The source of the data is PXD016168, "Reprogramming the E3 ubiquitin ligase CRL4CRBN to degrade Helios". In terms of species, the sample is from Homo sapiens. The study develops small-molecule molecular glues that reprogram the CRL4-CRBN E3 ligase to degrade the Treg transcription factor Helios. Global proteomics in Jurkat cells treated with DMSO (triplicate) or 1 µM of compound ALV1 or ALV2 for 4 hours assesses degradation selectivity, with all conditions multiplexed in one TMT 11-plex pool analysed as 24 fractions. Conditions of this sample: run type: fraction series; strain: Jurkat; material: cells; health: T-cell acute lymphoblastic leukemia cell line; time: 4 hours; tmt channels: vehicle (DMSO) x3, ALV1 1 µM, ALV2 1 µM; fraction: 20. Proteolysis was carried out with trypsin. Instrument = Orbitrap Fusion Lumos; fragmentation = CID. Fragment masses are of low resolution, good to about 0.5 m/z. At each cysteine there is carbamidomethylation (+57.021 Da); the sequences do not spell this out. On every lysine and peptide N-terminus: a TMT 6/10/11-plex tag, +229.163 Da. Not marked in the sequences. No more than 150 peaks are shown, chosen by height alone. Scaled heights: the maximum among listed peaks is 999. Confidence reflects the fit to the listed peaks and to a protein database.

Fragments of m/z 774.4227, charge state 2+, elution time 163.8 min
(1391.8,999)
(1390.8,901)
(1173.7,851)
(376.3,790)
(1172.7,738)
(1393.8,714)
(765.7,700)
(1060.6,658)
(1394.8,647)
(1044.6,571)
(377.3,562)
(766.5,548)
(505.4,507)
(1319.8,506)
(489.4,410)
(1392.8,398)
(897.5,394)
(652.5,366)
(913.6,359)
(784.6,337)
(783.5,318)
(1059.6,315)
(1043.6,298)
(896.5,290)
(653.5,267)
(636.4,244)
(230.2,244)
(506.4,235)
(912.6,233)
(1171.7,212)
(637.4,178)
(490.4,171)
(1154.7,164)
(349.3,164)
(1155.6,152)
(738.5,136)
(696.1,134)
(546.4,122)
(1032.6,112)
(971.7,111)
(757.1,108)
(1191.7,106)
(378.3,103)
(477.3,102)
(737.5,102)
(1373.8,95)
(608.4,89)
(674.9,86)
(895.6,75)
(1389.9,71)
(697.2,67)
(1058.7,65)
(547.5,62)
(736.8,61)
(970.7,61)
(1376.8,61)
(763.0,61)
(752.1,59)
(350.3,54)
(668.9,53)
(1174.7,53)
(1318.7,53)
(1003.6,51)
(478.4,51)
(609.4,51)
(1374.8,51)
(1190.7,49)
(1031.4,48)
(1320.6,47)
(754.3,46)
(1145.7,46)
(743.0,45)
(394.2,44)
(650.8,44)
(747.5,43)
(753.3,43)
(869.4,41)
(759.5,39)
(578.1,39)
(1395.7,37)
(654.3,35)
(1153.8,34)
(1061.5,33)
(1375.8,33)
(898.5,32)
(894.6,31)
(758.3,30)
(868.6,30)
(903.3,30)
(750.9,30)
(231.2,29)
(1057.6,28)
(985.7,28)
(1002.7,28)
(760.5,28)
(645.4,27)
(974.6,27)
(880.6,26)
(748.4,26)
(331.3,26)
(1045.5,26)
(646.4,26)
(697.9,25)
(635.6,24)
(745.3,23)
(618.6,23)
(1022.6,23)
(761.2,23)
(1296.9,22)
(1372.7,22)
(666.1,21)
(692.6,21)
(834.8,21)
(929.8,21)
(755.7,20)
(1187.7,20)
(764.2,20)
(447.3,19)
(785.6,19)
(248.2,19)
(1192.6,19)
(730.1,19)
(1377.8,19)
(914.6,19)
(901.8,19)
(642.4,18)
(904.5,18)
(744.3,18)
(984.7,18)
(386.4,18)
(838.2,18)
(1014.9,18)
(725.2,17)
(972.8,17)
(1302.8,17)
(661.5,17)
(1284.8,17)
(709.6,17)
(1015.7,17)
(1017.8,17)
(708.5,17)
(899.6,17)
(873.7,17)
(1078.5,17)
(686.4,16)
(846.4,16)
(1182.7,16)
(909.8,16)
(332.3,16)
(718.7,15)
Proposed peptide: FQMEMYIK - very high, 99%
Intensity explained: 31%
Backbone bonds with an ion: 7 of 7
Assignments:
  376.3 y1
  489.4 y2
  652.5 y3
  783.5 y4
  912.6 y5
  1043.6 y6
  1171.7 y7
  505.4 b2
  636.4 b3
  896.5 b5
  1059.6 b6
  1172.7 b7
  894.6 y5-H2O
  895.6 y5-NH3
  1153.8 y7-H2O
  747.5 b4-H2O
  349.3 a1
  477.3 a2
  608.4 a3
  1154.7 b7-H2O or y7-NH3
  765.7 p-H2O++
  490.4 y2 isotope